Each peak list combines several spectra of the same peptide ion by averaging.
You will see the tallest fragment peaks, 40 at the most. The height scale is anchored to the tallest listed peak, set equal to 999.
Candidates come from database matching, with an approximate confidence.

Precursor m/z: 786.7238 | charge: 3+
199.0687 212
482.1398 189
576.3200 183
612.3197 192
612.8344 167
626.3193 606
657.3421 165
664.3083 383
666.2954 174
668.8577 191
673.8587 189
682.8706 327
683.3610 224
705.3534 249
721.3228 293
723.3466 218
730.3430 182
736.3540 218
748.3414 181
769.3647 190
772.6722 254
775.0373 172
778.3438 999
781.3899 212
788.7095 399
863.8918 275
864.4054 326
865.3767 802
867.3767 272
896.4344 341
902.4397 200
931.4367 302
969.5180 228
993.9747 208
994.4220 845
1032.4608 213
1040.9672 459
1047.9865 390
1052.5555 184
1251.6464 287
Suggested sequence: EDPTLKPILDEIESGGPAAM[Oxidation]MK (prob. 55%) / EDPTLKPILDEIESGGPAAMM[Oxidation]K (prob. 30%)
What each peak is (top candidate): b11 2+ 626.3193, y6 664.3083, b12-H2O 2+ 673.8587, b12 2+ 682.8706, b12 2+ isotope 683.3610, y20 3+ 705.3534, y7 721.3228, y8 778.3438, b7 781.3899, y9 865.3767, b17 2+ 896.4344, y10 994.4220, b20-NH3 2+ 1032.4608, b20 2+ 1040.9672, b11 1251.6464

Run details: Species: Zea mays. Precursors were fragmented using CID.